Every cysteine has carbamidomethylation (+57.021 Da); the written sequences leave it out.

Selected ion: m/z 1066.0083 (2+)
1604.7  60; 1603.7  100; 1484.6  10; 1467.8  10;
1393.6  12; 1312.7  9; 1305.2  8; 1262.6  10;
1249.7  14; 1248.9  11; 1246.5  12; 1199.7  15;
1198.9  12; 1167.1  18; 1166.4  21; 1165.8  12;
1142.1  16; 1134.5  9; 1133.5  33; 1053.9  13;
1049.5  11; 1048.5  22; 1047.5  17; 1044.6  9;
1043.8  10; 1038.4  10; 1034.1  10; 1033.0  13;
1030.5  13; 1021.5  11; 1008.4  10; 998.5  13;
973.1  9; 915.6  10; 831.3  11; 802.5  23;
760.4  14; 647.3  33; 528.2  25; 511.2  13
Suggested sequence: NADNIPLM[Oxidation]IGNMAIGNWDR (prob. 99%)
PTMs: oxidation on M8
Precursor mass error: +1.6 ppm
Explained intensity: 55%
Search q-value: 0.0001
Residues the ladder does not order: N1-I5, P6-L7, G10-M12, G15-R19
Annotation:
- 647.3: y5
- 760.4: y6
- 831.3: y7
- 1133.5: y10
- 1246.5: y11
- 1393.6: y12
- 1603.7: y14
- 802.5: y14(2+)
- 528.2: b5
- 998.5: b9
- 1484.6: b14
- 511.2: b5-NH3
- 1038.4: b10-NH3
- 1134.5: y10 M+1
- 1604.7: y14 M+1

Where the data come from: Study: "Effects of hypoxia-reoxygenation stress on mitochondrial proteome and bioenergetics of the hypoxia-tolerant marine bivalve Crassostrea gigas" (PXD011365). Sample organism: Magallana gigas. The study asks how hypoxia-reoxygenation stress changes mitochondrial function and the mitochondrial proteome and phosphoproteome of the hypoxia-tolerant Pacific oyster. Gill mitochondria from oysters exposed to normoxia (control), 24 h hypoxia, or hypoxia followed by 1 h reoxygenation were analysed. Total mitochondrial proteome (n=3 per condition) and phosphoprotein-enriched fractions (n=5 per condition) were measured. Gill mitochondria isolated; total proteins separated by 1D PAGE and in-gel trypsin digested (LTQ Orbitrap Classic), or phosphoproteins enriched with Pro-Q Diamond, short 1D PAGE cleanup, in-gel digestion, StageTips; C18 nanoLC, data-dependent CID MS/MS on LTQ Orbitrap Velos. Sample conditions: material: gill mitochondria; extract: phosphoprotein-enriched mitochondrial proteins. enzyme=trypsin. Peptides were fragmented with CID. MS2 resolution: low (0.5 m/z tolerance).